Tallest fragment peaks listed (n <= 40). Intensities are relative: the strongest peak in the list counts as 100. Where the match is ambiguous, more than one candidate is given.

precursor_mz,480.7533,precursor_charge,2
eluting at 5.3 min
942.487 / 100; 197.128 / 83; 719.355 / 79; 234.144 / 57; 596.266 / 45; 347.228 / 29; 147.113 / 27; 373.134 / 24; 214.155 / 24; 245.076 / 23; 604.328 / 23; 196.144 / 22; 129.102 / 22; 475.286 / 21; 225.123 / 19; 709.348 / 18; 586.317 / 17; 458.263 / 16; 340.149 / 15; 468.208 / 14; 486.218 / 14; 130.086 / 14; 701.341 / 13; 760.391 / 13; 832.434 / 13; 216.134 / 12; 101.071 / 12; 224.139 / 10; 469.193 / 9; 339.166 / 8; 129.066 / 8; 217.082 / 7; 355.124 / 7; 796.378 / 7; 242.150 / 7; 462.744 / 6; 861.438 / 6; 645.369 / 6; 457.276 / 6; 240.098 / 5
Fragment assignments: 147.113 [y(1) +K], 234.144 [y(2) +S], 347.228 [y(3) +L], 475.286 [y(4) +Q], 604.328 [y(5) +E], 719.355 [y(6) +D], 832.434 [y(7) +L], 242.150 [b(2) +QL], 486.218 [b(4) +DE], 129.102 [y(1)-H2O], 130.086 [y(1)-NH3], 216.134 [y(2)-H2O], 457.276 [y(4)-H2O], 458.263 [y(4)-NH3], 586.317 [y(5)-H2O], 701.341 [y(6)-H2O], 224.139 [b(2)-H2O], 225.123 [b(2)-NH3], 339.166 [b(3)-H2O], 340.149 [b(3)-NH3], 468.208 [b(4)-H2O], 469.193 [b(4)-NH3], 596.266 [b(5)-H2O], 709.348 [b(6)-H2O], 796.378 [b(7)-H2O], 101.071 [a(1)], 214.155 [a(2)], 217.082 [int(DE-CO)], 245.076 [int(DE)], 355.124 [int(DEQ-H2O)], 373.134 [int(DEQ)]
Matches:
1. QLDEQLSK | high
Elemental formula: C40H69N11O16
Calculated monoisotopic mass: 959.4924 Da
Matched intensity: 71%
Cleavages seen: 7 of 7
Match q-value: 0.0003
Neutral mass: 959.492 Da
Stretches of unproven order: none

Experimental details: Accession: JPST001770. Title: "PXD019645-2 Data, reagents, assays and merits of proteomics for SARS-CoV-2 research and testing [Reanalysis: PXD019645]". Peptides were generated by digestion with trypsin. Mass spectrometer used: Orbitrap Fusion Lumos.